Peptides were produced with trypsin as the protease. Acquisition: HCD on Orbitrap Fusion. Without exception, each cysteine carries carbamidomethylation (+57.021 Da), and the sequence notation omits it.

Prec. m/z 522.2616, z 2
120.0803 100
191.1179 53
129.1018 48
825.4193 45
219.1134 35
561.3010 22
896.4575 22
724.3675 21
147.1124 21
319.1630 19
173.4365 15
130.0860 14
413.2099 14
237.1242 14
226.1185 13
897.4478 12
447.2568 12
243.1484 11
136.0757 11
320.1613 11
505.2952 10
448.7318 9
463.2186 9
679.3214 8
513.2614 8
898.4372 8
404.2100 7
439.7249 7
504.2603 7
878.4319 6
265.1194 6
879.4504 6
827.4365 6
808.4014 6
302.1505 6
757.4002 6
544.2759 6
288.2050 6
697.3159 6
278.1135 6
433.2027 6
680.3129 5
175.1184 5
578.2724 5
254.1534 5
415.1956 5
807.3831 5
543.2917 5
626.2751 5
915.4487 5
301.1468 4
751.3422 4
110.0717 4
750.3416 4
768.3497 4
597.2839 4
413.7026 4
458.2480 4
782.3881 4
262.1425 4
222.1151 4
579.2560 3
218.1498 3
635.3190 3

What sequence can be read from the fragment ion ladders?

For precursor m/z 522.2616 and charge 2+: neutral mass 1042.509 Da.

y series, reading in from the C-terminus, initial value water plus a proton (19.018):
y1 147.1124: +128.0946 = K
y2 262.1425: +115.0301 = D
y3 319.1630: +57.0205 = G
y4 447.2568: +128.0938 = K
y5 561.3010: +114.0442 = N
y6 724.3675: +163.0665 = Y
y7 825.4193: +101.0518 = T
y8 896.4575: +71.0382 = A
Interval from the last y ion to the full peptide (MH+): 147.06 = F

b ladder, read from the N-terminal end, beginning with a proton (1.007):
b2 219.1134: +218.1061 = possibly A + F (order not shown)
b3 320.1613: +101.0479 = T
b? 782.3881: +462.2268 = an unresolved gap
Remainder from the last b ion to MH+ minus water: 243.12 = possibly D + K, or G + W, or R + S (order not shown)

Match: FATYNKGDK, calculated mass 1042.508 Da.

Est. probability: 0.99
Labelled peaks: 147.11 = y(1) | 262.14 = y(2) | 319.16 = y(3) | 447.26 = y(4) | 561.30 = y(5) | 724.37 = y(6) | 825.42 = y(7) | 413.21 = y(7)^2 | 896.46 = y(8) | 448.73 = y(8)^2 | 219.11 = b(2) | 320.16 = b(3) | 782.39 = b(7) | 129.10 = y(1)-H2O | 130.09 = y(1)-NH3 | 301.15 = y(3)-H2O | 543.29 = y(5)-H2O | 544.28 = y(5)-NH3 | 808.40 = y(7)-NH3 | 404.21 = y(7)-H2O^2 | 878.43 = y(8)-H2O | 439.72 = y(8)-H2O^2 | 302.15 = b(3)-H2O | 579.26 = b(5)-H2O | 191.12 = a(2) | 513.26 = p-H2O^2 | 237.12 = int(TY-CO) | 243.15 = int(NK) | 265.12 = int(TY) | 278.11 = int(YN) | 415.20 = int(NKGD) | 120.08 = Imm-F | 136.08 = Imm-Y